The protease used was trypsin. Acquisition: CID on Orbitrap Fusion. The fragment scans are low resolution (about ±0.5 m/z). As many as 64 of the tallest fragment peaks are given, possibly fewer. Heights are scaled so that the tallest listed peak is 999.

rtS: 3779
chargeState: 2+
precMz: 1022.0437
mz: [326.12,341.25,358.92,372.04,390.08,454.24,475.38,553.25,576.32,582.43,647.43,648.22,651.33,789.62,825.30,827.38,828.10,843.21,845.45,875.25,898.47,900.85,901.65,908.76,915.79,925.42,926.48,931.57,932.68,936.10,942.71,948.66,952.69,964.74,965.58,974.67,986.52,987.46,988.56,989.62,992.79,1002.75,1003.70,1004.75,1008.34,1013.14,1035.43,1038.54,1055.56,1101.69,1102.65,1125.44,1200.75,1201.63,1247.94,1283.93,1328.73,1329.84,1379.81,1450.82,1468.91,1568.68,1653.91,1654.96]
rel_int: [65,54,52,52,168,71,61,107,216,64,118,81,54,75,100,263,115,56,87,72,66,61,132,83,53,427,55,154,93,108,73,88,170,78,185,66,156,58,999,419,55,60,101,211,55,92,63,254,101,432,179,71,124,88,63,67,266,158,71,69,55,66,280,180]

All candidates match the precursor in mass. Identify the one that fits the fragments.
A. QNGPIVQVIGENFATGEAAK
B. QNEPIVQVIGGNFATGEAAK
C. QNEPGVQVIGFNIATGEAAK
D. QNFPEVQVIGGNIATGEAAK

It is D, QNFPEVQVIGGNIATGEAAK. Looking at matched b and y ions, we get 6 for A, 9 for B, 8 for C and 17 for D.

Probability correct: 0.99
Peak identities: b3 (390.08) | y5 (475.38) | y6 (576.32) | y7 (647.43) | b7-H2O (825.30) | y17(2+) (827.38) | b8-NH3 (925.42) | b8-NH3 M+1 (926.48) | y10 (931.57) | y10 M+1 (932.68) | b8 (942.71) | y11 (988.56) | y11 M+1 (989.62) | prec-H2O(2+) (1013.14) | b9-NH3 (1038.54) | b9 (1055.56) | y12 (1101.69) | y12 M+1 (1102.65) | y13 (1200.75) | y13 M+1 (1201.63) | y14 (1328.73) | y14 M+1 (1329.84) | b13-NH3 (1379.81) | b14-NH3 (1450.82) | y17 (1653.91) | y17 M+1 (1654.96)